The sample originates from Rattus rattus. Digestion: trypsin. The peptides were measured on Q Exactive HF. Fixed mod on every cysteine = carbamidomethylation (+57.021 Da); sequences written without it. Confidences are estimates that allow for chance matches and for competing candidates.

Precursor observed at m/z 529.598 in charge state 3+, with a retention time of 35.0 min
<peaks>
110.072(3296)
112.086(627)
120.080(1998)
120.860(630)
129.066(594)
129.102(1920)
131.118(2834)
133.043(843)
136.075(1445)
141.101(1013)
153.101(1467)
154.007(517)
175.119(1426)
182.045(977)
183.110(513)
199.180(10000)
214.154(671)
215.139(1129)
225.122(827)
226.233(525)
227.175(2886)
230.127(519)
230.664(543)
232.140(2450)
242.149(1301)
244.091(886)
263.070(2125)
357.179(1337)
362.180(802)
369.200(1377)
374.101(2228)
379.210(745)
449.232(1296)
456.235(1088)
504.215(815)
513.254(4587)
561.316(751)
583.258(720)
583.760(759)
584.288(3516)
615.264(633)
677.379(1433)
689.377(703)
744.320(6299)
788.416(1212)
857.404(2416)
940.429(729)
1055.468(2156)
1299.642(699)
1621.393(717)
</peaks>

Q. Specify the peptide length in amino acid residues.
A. Its length is 14 residues.

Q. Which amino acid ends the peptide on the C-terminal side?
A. That is arginine (R).

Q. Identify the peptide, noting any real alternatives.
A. LILQDM(+15.99)LCAGSHGR
Confidence: firm
Other contenders: none close

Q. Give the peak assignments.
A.
- immonium H, 110.072
- immonium R-NH3, 112.086
- internal AG, 129.066
- immonium C(cam), 133.043
- y1, 175.119
- a2, 199.180
- internal LQ-CO, 214.154
- b2, 227.175
- y2, 232.140
- internal LQ, 242.149
- internal QD, 244.091
- internal DM(+15.99), 263.070
- internal LQD, 357.179
- y3, 369.200
- y4, 456.235
- internal LQDM(+15.99), 504.215
- y5, 513.254
- y6, 584.288
- y11-H2O 2+, 615.264
- y7, 744.320
- y8, 857.404
- y10-CH4SO, 1055.468

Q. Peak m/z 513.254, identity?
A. That's y5 at m/z 513.254, in other words the last 5 residues (GSHGR), charge 1+.

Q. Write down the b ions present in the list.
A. b2.